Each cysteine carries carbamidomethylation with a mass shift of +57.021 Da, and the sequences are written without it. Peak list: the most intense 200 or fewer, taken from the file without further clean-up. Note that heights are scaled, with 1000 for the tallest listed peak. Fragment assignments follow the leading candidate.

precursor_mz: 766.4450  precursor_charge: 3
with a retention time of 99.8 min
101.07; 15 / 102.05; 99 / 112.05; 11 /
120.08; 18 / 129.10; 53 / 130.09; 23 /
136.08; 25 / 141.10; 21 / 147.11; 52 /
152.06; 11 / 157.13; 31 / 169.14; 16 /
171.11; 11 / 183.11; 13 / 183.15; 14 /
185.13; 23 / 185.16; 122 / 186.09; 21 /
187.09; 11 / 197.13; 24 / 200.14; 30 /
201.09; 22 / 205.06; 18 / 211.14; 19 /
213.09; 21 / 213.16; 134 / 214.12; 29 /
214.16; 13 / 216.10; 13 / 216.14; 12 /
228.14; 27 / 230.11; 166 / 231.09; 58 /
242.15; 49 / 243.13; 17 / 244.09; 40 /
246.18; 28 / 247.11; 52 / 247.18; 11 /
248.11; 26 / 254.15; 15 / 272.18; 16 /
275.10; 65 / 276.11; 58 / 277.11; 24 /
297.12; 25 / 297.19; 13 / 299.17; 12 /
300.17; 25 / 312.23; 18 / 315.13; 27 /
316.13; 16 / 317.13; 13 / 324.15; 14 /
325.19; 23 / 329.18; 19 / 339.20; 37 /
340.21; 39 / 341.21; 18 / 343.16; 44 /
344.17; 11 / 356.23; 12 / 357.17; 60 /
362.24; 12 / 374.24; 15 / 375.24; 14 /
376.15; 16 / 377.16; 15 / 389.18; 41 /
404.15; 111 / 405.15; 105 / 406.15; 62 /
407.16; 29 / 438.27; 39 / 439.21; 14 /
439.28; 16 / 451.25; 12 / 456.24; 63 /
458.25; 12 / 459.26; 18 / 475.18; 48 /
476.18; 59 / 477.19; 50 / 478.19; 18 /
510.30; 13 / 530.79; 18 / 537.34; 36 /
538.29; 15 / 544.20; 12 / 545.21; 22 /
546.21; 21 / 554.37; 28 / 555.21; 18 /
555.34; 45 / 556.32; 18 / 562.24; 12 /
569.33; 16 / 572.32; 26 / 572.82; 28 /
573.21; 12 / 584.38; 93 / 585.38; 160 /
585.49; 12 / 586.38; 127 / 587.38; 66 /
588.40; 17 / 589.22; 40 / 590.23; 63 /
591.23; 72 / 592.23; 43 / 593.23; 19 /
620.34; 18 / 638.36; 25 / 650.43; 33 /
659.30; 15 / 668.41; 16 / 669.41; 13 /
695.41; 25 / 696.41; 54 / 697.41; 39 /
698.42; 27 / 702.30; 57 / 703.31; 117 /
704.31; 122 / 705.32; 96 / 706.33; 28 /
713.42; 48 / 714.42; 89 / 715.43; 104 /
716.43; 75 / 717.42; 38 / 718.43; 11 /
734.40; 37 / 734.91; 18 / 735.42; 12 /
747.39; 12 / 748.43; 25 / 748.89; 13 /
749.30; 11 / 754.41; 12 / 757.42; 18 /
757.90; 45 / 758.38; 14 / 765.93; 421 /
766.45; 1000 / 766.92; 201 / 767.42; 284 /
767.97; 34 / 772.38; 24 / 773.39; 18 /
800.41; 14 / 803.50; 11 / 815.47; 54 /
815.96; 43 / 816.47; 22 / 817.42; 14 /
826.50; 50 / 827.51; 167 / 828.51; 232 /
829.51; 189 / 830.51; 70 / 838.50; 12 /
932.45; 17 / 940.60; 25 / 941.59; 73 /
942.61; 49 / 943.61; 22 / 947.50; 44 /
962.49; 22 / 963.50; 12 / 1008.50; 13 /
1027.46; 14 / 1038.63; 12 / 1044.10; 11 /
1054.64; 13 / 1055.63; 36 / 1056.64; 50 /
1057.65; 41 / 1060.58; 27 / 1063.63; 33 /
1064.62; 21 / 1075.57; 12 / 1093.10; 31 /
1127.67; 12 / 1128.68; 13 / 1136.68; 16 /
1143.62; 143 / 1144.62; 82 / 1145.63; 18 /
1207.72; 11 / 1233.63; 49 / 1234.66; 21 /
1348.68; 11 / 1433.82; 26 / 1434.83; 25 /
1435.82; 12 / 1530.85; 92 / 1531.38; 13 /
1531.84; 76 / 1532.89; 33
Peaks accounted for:
102.05 Imm-E
129.10 y(1)-H2O
130.09 y(1)-NH3
136.08 Imm-Y
147.11 y(1)
185.16 a(2)
213.16 b(2)
214.16 b(2) 13C
312.23 b(3)
362.24 y(3)
538.29 b(5)-NH3
757.42 y(14)-NH3++
803.50 y(7)
815.47 y(15)++
815.96 y(15)++ 13C
816.47 y(15)++ 13C2
1136.68 y(10)
1433.82 y(13)
1434.83 y(13) 13C
1530.85 y(14)
1531.84 y(14) 13C
Best match: VIVNEIVPPEAGYINTIISKK
Confidence: 0.90
Molecular formula: C106H177N25O31
Theoretical neutral mass: 2296.3042 Da
Precursor mass error: +3.9 ppm
Cleavages seen: 9 of 20
Observed mass: 2296.313 Da
Residues whose order the peaks leave open: V1-I2, N4-I6, P9-A11, G12-I14, N15-I18, S19-K20

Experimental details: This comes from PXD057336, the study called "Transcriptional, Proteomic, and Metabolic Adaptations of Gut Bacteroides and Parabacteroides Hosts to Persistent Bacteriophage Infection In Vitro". The proteins had been digested by trypsin. The spectra come from Orbitrap Exploris 480, and fragmentation was by HCD.